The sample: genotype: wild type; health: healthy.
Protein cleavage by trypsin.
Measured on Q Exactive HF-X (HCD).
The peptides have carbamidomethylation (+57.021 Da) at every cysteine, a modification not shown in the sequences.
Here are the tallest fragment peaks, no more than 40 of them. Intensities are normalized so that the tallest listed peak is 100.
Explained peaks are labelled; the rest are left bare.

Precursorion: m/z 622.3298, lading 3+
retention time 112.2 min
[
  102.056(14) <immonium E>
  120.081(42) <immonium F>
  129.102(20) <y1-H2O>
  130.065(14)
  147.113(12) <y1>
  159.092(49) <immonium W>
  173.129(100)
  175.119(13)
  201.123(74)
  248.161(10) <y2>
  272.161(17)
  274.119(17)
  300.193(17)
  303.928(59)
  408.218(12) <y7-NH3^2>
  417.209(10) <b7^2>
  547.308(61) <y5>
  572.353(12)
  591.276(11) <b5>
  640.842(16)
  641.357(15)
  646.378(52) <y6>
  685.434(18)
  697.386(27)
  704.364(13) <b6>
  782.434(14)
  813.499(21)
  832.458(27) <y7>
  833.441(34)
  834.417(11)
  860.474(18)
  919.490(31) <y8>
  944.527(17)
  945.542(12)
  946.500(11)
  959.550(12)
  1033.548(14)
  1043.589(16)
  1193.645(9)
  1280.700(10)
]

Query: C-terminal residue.
Lysine, written K.

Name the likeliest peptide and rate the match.
#1 DKAFELELSWVGELTK: 99%

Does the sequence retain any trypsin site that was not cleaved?
The number of missed sites is 1: after K2.

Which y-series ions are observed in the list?
y1, y2, y5, y6, y7 and y8.